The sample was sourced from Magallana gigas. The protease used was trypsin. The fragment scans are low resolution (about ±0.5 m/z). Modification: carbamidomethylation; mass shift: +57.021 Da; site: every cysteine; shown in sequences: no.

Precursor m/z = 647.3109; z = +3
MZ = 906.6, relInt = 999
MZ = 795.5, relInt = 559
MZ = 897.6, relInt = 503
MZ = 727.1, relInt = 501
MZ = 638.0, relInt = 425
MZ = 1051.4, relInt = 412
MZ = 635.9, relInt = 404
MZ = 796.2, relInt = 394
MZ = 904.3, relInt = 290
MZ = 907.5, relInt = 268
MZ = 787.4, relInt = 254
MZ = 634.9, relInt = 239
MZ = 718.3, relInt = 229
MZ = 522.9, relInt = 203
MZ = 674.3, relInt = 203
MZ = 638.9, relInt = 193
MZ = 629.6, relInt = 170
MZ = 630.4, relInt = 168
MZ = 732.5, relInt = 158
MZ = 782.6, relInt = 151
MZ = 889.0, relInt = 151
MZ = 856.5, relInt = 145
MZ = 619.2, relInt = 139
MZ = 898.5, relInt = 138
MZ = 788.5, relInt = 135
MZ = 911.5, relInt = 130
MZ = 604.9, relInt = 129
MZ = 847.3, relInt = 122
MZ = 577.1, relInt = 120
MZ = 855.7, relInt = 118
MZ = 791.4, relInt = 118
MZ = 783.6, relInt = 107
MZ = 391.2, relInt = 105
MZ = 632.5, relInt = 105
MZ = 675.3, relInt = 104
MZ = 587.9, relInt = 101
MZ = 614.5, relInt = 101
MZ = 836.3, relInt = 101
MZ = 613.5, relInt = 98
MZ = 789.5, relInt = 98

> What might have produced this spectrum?
1) KTEEPFSGNYLNHFEK (99%)

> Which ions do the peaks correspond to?
674.3 [y5]; 787.4 [y6]; 727.1 [y12^2+]; 906.6 [y15^2+]; 732.5 [b6]; 897.6 [b15^2+]; 604.9 [y10^2+ or y15^3+]; 791.4 [y13^2+ or a7]; 675.3 [y5 isotope]; 788.5 [y6 isotope]

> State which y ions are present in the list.
y5, y6, y12 and y15.

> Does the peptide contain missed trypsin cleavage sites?
Yes; the enzyme missed 1, after K1.